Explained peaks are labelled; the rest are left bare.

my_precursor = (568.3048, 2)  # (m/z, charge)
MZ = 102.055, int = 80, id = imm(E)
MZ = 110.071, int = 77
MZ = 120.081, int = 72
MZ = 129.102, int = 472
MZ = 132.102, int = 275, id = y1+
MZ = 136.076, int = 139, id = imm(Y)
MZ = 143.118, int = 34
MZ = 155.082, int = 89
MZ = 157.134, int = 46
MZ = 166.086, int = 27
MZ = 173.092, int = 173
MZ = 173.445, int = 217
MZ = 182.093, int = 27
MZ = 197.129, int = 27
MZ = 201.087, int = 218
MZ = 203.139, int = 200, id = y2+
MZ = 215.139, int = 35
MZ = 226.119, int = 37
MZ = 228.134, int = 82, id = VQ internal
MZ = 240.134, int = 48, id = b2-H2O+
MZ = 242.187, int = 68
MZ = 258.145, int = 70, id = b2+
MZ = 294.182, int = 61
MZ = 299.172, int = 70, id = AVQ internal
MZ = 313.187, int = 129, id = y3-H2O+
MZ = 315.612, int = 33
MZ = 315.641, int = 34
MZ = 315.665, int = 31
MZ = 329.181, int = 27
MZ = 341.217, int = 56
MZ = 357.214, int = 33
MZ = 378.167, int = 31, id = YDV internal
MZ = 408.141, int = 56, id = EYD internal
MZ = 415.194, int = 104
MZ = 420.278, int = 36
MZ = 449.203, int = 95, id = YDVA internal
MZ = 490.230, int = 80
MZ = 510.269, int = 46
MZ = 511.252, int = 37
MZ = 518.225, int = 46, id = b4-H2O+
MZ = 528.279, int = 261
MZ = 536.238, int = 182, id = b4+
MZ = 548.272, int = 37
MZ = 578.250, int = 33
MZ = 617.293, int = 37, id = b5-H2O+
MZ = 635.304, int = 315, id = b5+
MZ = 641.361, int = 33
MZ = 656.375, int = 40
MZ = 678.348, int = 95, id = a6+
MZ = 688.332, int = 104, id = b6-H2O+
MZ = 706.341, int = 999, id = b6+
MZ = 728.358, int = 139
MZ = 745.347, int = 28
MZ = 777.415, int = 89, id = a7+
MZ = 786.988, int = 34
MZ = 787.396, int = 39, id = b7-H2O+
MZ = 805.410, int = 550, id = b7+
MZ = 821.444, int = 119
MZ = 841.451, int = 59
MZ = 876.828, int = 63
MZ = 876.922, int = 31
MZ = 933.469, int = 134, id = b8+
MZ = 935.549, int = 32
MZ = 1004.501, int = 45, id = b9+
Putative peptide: KEYDVAVQAI (prob. 0.99)
Mods: none
Molecular formula: C51H82N12O17
Share of listed intensity explained: 56%
Cleavages seen: 7 of 9
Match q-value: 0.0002
From protein: Cohesin subunit SA-2 (STAG2, Q8N3U4)
Precursor neutral mass: 1134.595 Da
Residues whose order the peaks leave open: K1-E2, Y3-D4

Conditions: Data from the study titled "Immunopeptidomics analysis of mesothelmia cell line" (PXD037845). Biological source: Homo sapiens. No enzymatic digestion preceded the measurement of these peptides. Measured on Orbitrap Fusion.